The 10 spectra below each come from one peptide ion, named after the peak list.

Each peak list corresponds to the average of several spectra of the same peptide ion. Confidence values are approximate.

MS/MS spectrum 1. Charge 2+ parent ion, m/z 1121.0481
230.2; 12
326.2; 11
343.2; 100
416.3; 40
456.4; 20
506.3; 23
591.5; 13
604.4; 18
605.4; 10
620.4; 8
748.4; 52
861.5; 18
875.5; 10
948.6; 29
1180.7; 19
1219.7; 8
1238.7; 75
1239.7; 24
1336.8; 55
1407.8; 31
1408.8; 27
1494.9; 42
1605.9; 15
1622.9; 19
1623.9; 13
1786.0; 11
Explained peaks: {"343.2": "b3", "1336.8": "y14", "748.4": "y8", "1494.9": "y16", "416.3": "y4", "1407.8": "y15", "948.6": "y10", "1408.8": "y15 iso1", "456.4": "b4", "1622.9": "y17", "1180.7": "y12", "604.4": "y6", "861.5": "y9", "1605.9": "y17-NH3", "1623.9": "y17 iso1", "591.5": "a5", "230.2": "y2-H2O", "1786.0": "y18", "326.2": "b3-NH3", "1219.7": "y13-H2O"}
Proposed sequence: LNDLYQSAVGMTSLGSGMAPTK, 0.99
Share of listed intensity explained: 79%; Cleavages seen: 12 of 21

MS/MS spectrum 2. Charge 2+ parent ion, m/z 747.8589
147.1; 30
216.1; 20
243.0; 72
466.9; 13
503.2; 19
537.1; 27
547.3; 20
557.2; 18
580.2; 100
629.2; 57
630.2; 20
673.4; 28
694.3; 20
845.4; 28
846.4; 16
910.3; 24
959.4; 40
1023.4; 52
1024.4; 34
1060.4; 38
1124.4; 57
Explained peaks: {"580.2": "y5", "243.0": "b2", "1124.4": "y10", "1023.4": "y9", "1024.4": "y9 iso1", "147.1": "y1", "673.4": "b6", "503.2": "y9-H2O²⁺"}
Proposed sequence: LEQTNSEIASM[Oxidation]QK, 0.99
Share of listed intensity explained: 54%; Cleavages seen: 6 of 12

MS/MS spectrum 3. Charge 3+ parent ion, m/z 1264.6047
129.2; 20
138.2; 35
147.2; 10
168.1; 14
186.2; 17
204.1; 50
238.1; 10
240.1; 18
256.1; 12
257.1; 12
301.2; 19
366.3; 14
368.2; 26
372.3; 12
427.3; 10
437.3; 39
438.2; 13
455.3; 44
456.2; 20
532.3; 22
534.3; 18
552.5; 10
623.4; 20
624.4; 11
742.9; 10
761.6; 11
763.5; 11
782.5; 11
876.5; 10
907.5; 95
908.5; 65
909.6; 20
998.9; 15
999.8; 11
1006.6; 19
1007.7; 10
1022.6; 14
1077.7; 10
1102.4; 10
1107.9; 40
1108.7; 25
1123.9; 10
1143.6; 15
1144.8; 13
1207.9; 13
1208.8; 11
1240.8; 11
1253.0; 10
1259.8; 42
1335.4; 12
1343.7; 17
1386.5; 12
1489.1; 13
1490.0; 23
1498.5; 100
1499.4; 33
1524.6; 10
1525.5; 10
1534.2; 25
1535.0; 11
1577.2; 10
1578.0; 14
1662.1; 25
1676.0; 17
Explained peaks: {"907.5": "y7", "908.5": "y7 iso1", "455.3": "b4-NH3", "138.2": "y2²⁺", "368.2": "b3-NH3", "532.3": "y4", "623.4": "b6-NH3", "1006.6": "y8", "240.1": "b2-NH3", "1343.7": "y11", "998.9": "y26³⁺", "1143.6": "y9", "1022.6": "y27³⁺", "1144.8": "y9 iso1", "1577.2": "y28²⁺", "147.2": "y1", "1007.7": "y8 iso1"}
Proposed sequence: QQQSPASAPTESTHELTVVETNIAEHVPYDEQQK, 0.90
Share of listed intensity explained: 34%; Cleavages seen: 10 of 33

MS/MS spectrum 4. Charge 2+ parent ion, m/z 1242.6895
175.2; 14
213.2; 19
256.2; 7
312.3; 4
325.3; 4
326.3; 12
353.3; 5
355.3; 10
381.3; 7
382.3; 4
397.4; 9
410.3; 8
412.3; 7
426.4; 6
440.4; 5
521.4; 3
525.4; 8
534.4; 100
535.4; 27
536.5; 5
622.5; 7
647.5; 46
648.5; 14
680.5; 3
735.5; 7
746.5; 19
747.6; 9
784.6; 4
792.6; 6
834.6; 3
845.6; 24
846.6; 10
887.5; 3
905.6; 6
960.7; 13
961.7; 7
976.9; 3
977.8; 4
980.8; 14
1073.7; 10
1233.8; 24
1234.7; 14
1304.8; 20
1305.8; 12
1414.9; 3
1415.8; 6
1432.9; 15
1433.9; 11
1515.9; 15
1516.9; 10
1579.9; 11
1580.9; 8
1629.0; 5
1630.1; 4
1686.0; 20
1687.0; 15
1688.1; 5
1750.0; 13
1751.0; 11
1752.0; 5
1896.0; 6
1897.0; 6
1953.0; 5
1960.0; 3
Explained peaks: {"534.4": "y4", "647.5": "y5", "535.4": "y4 iso1", "845.6": "y7", "1304.8": "y11", "746.5": "y6", "213.2": "b2", "1432.9": "y12", "175.2": "y1", "648.5": "y5 iso1", "980.8": "y17²⁺", "1750.0": "y15", "960.7": "y8", "1305.8": "y11 iso1", "326.3": "b3", "1433.9": "y12 iso1", "1579.9": "y13", "1751.0": "y15 iso1", "846.6": "y7 iso1", "1073.7": "y9", "397.4": "b4", "747.6": "y6 iso1", "1580.9": "y13 iso1", "525.4": "b6", "256.2": "y2-H2O", "622.5": "b7", "961.7": "y8 iso1", "735.5": "b8", "792.6": "b9", "905.6": "b10", "1415.8": "y12-NH3", "440.4": "a5", "887.5": "b10-H2O", "1414.9": "y12-H2O", "1960.0": "y17"}
Proposed sequence: LVLAAGPIGLM[Oxidation]QAC[Carbamidomethyl]LDVVLPYVR, 0.99
Share of listed intensity explained: 71%; Cleavages seen: 17 of 22

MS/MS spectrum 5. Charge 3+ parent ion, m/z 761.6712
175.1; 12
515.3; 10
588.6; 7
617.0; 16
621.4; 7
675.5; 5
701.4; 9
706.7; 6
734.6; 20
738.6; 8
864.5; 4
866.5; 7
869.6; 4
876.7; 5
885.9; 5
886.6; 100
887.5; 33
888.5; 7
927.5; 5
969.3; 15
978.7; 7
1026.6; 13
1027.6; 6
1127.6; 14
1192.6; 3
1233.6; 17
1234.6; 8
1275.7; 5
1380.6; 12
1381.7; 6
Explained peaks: {"886.6": "y8", "887.5": "y8 iso1", "1233.6": "b11-NH3", "617.0": "b11-H2O²⁺", "969.3": "y17²⁺", "1380.6": "b12-NH3", "175.1": "y1", "515.3": "b5-NH3", "701.4": "y6-NH3", "1234.6": "b11-NH3 iso1", "738.6": "y13²⁺", "621.4": "y5", "1381.7": "b12-NH3 iso1", "927.5": "b8-H2O", "876.7": "y15²⁺", "869.6": "y8-NH3"}
Proposed sequence: QAM[Oxidation]GQFEHFTGM[Oxidation]PAPDSLMR, 0.90
Share of listed intensity explained: 71%; Cleavages seen: 6 of 19

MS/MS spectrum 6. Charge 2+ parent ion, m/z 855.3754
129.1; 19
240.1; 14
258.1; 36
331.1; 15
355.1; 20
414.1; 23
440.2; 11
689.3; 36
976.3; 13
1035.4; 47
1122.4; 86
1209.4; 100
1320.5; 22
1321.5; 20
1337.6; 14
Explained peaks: {"1209.4": "y10", "1122.4": "y9", "1035.4": "y8", "258.1": "b3", "689.3": "y5", "1320.5": "y11-NH3", "355.1": "b4-H2O", "1321.5": "y11-NH3 iso1", "129.1": "y1-H2O", "240.1": "b3-H2O", "1337.6": "y11"}
Proposed sequence: LGSDQSSDAC[Carbamidomethyl]LYHEK, 0.90
Share of listed intensity explained: 87%; Cleavages seen: 6 of 14

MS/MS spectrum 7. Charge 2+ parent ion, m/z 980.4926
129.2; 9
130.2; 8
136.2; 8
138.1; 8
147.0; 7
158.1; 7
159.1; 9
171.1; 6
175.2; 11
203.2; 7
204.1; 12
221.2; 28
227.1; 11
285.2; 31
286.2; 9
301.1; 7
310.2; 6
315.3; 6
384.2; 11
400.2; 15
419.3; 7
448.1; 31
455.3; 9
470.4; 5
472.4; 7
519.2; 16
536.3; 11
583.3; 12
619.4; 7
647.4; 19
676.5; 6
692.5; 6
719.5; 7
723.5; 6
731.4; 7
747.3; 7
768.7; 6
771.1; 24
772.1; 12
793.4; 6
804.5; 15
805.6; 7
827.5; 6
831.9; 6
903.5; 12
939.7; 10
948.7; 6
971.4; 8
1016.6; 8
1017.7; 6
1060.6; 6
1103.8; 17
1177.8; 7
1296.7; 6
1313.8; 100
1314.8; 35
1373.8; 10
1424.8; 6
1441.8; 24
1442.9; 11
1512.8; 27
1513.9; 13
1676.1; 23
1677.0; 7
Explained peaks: {"1313.8": "y11", "1314.8": "y11 iso1", "448.1": "b3", "285.2": "b2", "1512.8": "y13", "1441.8": "y12", "1676.1": "y14", "647.4": "b5", "1103.8": "y9", "519.2": "b4", "804.5": "y6", "1513.9": "y13 iso1", "903.5": "y7", "1442.9": "y12 iso1", "175.2": "y1", "1016.6": "y8", "136.2": "immonium Y", "158.1": "y1-NH3", "805.6": "y6 iso1", "419.3": "y3", "1677.0": "y14 iso1", "619.4": "a5", "1017.7": "y8 iso1", "1424.8": "y12-NH3", "1296.7": "y11-NH3", "676.5": "y5"}
Proposed sequence: M[Oxidation]HYAQPLSIVQQEMLR, 0.99
Share of listed intensity explained: 57%; Cleavages seen: 11 of 15

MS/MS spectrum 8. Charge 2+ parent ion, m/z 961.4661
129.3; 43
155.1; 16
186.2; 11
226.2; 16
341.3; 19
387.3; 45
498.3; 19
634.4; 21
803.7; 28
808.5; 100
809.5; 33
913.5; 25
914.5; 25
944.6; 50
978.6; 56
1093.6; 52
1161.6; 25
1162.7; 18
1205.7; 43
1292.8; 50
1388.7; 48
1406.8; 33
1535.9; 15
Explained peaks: {"808.5": "y7", "978.6": "y9", "944.6": "b9", "1292.8": "y12", "387.3": "b4", "1205.7": "y11", "1406.8": "y13", "809.5": "y7 iso1", "634.4": "y5", "498.3": "b5-H2O", "1535.9": "y14"}
Proposed sequence: PSSDENSINAVSSFAQLR, 0.90
Share of listed intensity explained: 59%; Cleavages seen: 7 of 17

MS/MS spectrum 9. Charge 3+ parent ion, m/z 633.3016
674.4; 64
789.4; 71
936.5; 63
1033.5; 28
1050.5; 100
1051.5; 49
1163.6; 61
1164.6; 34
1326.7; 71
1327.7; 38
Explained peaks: {"1050.5": "y9", "789.4": "y7", "1326.7": "y11", "674.4": "y6", "936.5": "y8", "1163.6": "y10", "1051.5": "y9 iso1", "1327.7": "y11 iso1", "1164.6": "y10 iso1", "1033.5": "y9-NH3"}
Proposed sequence: MVNNIYLNFDAFHGDK, 0.90
Share of listed intensity explained: 100%; Cleavages seen: 6 of 15

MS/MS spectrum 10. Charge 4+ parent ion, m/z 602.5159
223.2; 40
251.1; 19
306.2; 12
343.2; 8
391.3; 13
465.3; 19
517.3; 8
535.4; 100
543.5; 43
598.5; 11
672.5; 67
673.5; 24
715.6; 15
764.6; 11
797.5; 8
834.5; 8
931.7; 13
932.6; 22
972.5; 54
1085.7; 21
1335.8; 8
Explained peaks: {"535.4": "y5", "672.5": "y6", "972.5": "y8", "543.5": "y9²⁺", "673.5": "y6 iso1", "1085.7": "y9", "391.3": "b6²⁺", "306.2": "y2", "598.5": "precursor-H2O⁴⁺", "517.3": "y5-H2O", "1335.8": "y11"}
Proposed sequence: M[Oxidation]M[Oxidation]YVHSYQSYLWNHAASMR, 0.90
Share of listed intensity explained: 69%; Cleavages seen: 7 of 18

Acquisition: The material is from Zea mays. MS2 fragmentation method: HCD. Fragment m/z values are accurate only to about 0.5.